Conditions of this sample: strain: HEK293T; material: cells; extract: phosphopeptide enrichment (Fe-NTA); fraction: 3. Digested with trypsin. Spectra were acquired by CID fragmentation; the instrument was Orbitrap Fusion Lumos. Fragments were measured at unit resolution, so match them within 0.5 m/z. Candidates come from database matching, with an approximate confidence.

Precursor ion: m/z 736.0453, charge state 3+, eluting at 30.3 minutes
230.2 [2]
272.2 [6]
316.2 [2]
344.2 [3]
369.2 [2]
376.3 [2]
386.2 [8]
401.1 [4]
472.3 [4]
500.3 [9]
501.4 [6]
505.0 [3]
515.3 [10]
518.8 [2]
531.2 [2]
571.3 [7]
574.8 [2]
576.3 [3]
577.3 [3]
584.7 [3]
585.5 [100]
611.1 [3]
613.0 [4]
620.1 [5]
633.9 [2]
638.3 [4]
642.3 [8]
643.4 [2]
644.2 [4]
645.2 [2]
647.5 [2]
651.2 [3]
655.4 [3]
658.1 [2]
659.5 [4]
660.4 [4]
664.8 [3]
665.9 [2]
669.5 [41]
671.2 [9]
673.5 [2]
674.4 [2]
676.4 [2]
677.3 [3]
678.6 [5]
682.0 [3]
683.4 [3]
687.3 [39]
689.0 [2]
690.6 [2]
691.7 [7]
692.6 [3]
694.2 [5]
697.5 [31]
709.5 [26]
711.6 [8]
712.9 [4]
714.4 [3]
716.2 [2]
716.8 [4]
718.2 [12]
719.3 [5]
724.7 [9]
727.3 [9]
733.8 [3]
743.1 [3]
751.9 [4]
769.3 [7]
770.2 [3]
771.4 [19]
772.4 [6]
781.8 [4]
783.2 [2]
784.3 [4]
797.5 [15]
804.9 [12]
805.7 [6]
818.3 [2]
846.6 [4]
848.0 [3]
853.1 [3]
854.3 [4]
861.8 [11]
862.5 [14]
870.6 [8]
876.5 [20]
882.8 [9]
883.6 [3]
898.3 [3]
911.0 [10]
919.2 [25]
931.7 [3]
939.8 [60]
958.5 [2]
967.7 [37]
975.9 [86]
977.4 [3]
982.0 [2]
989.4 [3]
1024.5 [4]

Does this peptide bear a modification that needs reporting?
Yes. Reportable: a TMT 6/10/11-plex tag on the N-terminus, phosphorylation on S8 and a TMT 6/10/11-plex tag on K11.

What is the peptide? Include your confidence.
1. (tmt)-NGVAAEVS(ph)PAK(tmt)EENPR (0.99)

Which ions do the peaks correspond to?
y2 at 272.2 | b1 at 344.2 | y3 at 386.2 | a3 at 472.3 | b3 at 500.3 | y4 at 515.3 | b4 at 571.3 | y8^2 at 585.5 | y10-H2O^2 at 709.5 | y10^2 at 718.2 | b6 at 771.4 | b6 M+1 at 772.4 | b12-H3PO4^2 at 797.5 | y13-H3PO4^2 at 804.9 | b13-H3PO4^2 at 862.5 | b7 at 870.6 | b13^2 at 911.0 | b14-H3PO4^2 at 919.2 | b15-H3PO4^2 at 967.7

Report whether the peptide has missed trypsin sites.
Uncut after K11; total 1.

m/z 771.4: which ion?
The peak at m/z 771.4 belongs to b6, i.e. the first 6 residues (NGVAAE), charge 1+.